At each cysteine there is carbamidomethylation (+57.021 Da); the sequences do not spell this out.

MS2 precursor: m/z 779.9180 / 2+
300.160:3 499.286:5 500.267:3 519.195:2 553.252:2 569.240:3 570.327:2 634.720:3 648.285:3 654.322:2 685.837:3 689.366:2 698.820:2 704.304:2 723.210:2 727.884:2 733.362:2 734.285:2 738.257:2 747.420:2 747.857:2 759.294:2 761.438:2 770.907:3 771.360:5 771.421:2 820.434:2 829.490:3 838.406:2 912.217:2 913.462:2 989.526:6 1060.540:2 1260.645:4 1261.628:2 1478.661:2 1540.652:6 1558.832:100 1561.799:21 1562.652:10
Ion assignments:
- 499.286: b(5)
- 570.327: b(6)
- 770.907: p-H2O++
- 771.421: p-NH3++
- 829.490: y(8)
- 989.526: y(9)
- 1060.540: y(10)
- 1260.645: y(12)
- 1558.832: p
Ranking:
- KAVAEACGSQAVIVR - 65%
Neutral mass: 1557.821 Da

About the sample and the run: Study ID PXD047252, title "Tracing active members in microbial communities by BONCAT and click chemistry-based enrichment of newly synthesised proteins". The study covers Saccharomyces cerevisiae and Escherichia coli str. K-12 substr. W3110. Conditions of this sample: extract: newly synthesised protein eluate (amino acid-blocked streptavidin beads). Digestion of the proteins employed trypsin. What were the spectra measured on? Bruker Daltonics timsTOF series.